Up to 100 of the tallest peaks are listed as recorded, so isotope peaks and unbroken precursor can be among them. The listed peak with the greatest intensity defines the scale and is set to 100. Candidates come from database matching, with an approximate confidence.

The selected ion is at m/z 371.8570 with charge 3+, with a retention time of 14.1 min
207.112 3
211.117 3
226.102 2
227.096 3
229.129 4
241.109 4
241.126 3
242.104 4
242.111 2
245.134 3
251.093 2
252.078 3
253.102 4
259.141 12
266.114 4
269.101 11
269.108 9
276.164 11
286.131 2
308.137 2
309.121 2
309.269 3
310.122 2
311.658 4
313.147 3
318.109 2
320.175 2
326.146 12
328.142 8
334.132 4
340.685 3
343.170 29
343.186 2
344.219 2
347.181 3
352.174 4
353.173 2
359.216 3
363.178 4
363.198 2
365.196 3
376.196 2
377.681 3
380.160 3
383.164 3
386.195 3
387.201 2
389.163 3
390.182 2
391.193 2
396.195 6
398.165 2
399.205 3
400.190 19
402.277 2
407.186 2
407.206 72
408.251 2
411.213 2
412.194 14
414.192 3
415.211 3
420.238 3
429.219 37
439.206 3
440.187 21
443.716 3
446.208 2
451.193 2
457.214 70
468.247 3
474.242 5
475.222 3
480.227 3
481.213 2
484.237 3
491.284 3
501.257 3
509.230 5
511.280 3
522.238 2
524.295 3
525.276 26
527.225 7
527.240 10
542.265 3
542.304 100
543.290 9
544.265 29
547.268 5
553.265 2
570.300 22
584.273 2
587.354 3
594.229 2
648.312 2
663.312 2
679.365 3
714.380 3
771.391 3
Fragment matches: 211.12: b2-NH3; 241.11: internal HM-CO; 259.14: y2-NH3; 269.11: internal HM; 276.16: y2; 320.18: y5-H2O 2+; 326.15: b3-NH3; 343.17: b3; 377.68: y7-NH3 2+; 383.16: b4-NH3; 386.20: y7 2+; 390.18: y3-NH3; 400.19: b4; 407.21: y3; 429.22: a5; 439.21: b5-H2O; 440.19: b5-NH3; 443.72: y8 2+; 457.21: b5; 527.24: y4-NH3; 542.30: a6; 544.27: y4; 553.27: b6-NH3; 570.30: b6; 714.38: y6; 771.39: y7
Rank 1: RADGGIHMTR
Confidence: 99%
Next best: none
Theoretical neutral mass: 1112.5509 Da | Share of listed intensity explained: 65% | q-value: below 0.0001 | Protein match: Helix-turn-helix DNA-binding protein RodZ (rodZ, A0A0H3C4V7) | Protein positions: 280-289 | Taxon: Caulobacter vibrioides | Neutral mass: 1112.549 Da

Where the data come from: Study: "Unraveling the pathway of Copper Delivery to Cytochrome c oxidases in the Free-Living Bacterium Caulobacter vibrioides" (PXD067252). Sample: Caulobacter vibrioides NA1000. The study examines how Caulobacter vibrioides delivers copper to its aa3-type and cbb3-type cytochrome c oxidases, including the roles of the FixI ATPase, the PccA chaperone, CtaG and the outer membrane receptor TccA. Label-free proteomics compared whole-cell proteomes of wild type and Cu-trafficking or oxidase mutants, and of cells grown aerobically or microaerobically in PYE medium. Recorded for this sample: strain: NA1000; material: whole cells. Digestion enzyme: trypsin. Data acquired on timsTOF Pro.